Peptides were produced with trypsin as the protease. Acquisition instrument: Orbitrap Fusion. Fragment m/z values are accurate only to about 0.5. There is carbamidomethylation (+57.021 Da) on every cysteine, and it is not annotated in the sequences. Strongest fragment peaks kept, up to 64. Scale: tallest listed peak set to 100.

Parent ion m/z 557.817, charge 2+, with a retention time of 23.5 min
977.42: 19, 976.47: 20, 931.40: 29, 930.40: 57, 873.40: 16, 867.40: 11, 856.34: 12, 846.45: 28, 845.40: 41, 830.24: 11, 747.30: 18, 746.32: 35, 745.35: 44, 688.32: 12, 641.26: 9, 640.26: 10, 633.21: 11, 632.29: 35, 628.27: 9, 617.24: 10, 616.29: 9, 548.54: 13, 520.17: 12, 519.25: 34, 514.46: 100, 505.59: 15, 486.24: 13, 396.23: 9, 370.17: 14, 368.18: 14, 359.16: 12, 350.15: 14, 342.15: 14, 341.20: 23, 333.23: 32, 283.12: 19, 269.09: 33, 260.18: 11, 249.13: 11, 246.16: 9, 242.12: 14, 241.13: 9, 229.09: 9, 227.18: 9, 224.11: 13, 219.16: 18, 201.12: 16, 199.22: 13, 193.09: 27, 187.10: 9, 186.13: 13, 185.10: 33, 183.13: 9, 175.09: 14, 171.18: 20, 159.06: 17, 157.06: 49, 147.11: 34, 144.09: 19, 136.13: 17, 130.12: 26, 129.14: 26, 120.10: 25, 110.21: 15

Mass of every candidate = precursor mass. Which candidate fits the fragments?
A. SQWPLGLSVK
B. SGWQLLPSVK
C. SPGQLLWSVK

Final answer: C, SPGQLLWSVK.

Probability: 0.99
Annotation: y1 at 147.11; y2 at 246.16; y3 at 333.23; y4 at 519.25; y5 at 632.29; y6 at 745.35; y7 at 873.40; y8 at 930.40; y9++ at 514.46; b2 at 185.10; b3 at 242.12; b4 at 370.17; y1-H2O at 129.14; y2-NH3 at 229.09; b3-H2O at 224.11; a2 at 157.06; W immonium at 159.06; y4 M+1 at 520.17; y5 M+1 at 633.21; y8 M+1 at 931.40